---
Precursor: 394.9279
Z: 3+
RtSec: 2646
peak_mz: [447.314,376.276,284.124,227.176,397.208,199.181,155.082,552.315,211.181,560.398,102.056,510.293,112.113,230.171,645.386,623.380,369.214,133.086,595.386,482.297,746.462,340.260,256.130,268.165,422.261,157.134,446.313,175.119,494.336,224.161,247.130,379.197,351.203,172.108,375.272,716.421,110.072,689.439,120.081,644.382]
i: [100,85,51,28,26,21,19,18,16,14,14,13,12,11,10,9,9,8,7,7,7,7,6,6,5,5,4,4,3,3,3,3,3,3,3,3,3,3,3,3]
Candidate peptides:
1. [+229.1629]-QPPAIAK[+229.1629]	65%
2. [+229.1629]-PPQALAK[+229.1629]	10%
More than one sequence is compatible with the scan.
Fragment ions for the leading candidate: 224.161: y2 2+, 230.171: cleaved tag, 376.276: y1, 447.314: y2, 560.398: y3, 623.380: b4

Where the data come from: The sample material stems from Rattus norvegicus. Sample conditions: material: adenohypophysis; multiplexed conditions: negative control and GnRH (gonadorelin) treated. Protease: trypsin. The measurements used Q Exactive HF as the mass spectrometer and HCD for fragmentation.